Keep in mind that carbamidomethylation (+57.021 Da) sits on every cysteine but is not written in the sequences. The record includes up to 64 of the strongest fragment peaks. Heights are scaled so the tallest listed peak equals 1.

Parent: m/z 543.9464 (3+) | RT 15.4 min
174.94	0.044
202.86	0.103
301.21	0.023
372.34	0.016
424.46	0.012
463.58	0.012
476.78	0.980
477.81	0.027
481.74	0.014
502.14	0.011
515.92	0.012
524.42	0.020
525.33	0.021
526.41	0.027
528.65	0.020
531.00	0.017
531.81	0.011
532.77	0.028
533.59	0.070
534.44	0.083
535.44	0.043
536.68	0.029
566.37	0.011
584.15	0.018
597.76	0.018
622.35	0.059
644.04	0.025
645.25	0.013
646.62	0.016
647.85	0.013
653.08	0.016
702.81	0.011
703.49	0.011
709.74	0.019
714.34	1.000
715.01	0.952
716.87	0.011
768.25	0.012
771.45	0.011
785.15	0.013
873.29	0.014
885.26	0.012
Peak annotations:
| m/z | ion |
|---|---|
| 714.34 | y13^2 |
| 476.78 | y13^3 |
| 202.86 | b2 +AM |
Top hit: AMPDGEVALTLNDKR
Confidence in the match: 0.90
Chemical formula: C68H116N20O24S | Theoretical neutral mass: 1628.8192 Da | Mass error: -1.1 ppm | Cleavages seen: 1 of 14 | Protein: Beta sliding clamp (dnaN, A0A2A4ACH8) | Precursor neutral mass: 1628.817 Da | Order taken from the database: A1-M2, P3-R15

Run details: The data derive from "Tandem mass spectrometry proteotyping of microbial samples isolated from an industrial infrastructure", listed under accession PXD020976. Cell pellets lysed in LDS buffer with bead-beating, short SDS-PAGE migration, in-gel trypsin digestion, nanoLC C18 gradient, LTQ-Orbitrap XL MS/MS. Proteolysis: trypsin. Low-resolution MS/MS; allow 0.5 m/z on fragment masses.